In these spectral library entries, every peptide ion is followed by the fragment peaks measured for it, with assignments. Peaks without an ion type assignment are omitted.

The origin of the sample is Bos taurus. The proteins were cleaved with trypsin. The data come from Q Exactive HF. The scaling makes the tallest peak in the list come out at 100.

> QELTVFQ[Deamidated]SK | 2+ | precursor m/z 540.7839
84.0446 17 [immonium E-H2O]
84.0812 21 [immonium K-NH3]
86.0969 100 [immonium L/I]
101.0713 30 [a1]
102.0554 29 [immonium E]
120.0811 45 [immonium F]
129.1023 32 [y1-H2O]
130.0861 13 [y1-NH3]
147.1131 23 [y1]
197.1278 13 [internal LT-H2O]
215.1385 19 [internal LT]
230.1128 6 [a2]
243.1338 6 [internal EL]
258.1086 44 [b2]
343.1976 6 [a3]
371.1918 11 [b3]
472.2383 7 [b4]
710.3728 24 [y6]
823.4620 11 [y7]
Certainty: 0.90

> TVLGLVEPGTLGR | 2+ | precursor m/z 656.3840
102.0546 10 [immonium E]
143.1178 14 [internal LG-CO]
171.1131 13 [internal LG]
173.1282 89 [a2]
175.1191 34 [y1]
185.1658 12 [internal VL-CO]
201.1239 84 [b2]
213.1593 10 [internal VL]
229.1186 19 [internal VE]
284.1964 23 [internal LGL]
314.2079 12 [b3]
342.2030 14 [internal LVE]
353.2198 17 [b4-H2O]
371.2295 10 [b4]
466.3004 18 [b5-H2O]
484.3141 12 [b5]
600.3467 100 [y6]
729.3909 45 [y7]
828.4550 61 [y8]
941.5440 15 [y9]
998.5705 39 [y10]
1111.6442 30 [y11]
Certainty: 0.99

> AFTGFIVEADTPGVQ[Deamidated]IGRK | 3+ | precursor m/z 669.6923
147.1126 36 [y1]
191.1182 100 [a2]
201.1230 24 [internal VE-CO]
217.0828 26 [internal DT]
219.1124 30 [b2]
229.1189 31 [internal VE]
261.1570 21 [internal FI]
306.1442 41 [internal FTG]
318.1796 27 [internal GFI]
360.2336 22 [y3]
377.1799 22 [b4]
428.2566 64 [y8^2]
571.8122 24 [y11^2]
636.3325 24 [y12^2]
685.8627 31 [y13^2]
686.3647 41 [y13^2 isotope]
742.4170 20 [y14^2]
758.4487 24 [y7]
847.4282 20 [b8-H2O]
855.5074 92 [y8]
956.5497 46 [y9]
1142.6028 33 [y11]
1271.6410 39 [y12]
Certainty: 0.90